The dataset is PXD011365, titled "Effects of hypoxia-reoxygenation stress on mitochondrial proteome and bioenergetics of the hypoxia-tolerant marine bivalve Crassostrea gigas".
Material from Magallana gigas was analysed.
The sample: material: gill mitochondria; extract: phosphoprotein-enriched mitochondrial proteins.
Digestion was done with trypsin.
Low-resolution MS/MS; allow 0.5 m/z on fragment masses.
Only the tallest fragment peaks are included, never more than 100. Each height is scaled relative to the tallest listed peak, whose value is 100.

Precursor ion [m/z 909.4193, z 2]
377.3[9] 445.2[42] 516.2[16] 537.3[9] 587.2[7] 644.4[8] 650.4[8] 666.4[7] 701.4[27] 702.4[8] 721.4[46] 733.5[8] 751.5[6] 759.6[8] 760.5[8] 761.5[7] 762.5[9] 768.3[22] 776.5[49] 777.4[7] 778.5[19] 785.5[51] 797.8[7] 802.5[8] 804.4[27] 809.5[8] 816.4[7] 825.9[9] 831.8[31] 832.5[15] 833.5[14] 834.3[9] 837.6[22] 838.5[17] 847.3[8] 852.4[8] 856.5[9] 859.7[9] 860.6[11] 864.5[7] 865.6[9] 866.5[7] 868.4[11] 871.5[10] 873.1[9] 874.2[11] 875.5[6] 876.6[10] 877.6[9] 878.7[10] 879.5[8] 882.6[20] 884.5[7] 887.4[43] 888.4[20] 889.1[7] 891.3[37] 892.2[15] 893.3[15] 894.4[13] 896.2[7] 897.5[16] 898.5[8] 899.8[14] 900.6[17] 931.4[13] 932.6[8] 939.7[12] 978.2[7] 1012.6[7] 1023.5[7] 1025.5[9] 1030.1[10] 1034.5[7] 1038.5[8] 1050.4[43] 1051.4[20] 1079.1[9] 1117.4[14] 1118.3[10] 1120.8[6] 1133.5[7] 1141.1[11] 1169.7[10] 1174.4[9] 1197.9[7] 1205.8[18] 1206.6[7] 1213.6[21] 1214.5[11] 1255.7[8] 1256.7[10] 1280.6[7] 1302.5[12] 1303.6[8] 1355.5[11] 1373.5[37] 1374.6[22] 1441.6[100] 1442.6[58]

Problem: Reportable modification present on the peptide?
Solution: No, nothing to report.

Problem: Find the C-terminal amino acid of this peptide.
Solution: Lysine (K).

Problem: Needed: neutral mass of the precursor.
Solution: Mass (neutral) 1816.824 Da, computed as (m/z − 1.00728) × 2.

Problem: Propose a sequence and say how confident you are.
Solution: {"TFQPMYYWGGAAPGSGK": "99%"}

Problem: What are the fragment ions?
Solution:
445.2,y5
516.2,y6
644.4,y8
701.4,y9
887.4,y10
1050.4,y11
1213.6,y12
1441.6,y14
721.4,y14++
785.5,y15++
377.3,b3
768.3,b6
931.4,b7
1117.4,b8
1174.4,b9
1302.5,b11
1373.5,b12
776.5,y15-H2O++
1355.5,b12-H2O
900.6,p-H2O++
702.4,y9 M+1
888.4,y10 M+1
932.6,b7 M+1
1051.4,y11 M+1
1118.3,b8 M+1
1214.5,y12 M+1
1303.6,b11 M+1
1374.6,b12 M+1
1442.6,y14 M+1

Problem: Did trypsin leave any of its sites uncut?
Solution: Missed sites: 0.

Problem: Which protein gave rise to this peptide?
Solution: Neurexin-4 (CGI_10021955, K1Q109), residues 735 to 751 (not unique: other genes encoding it, 1).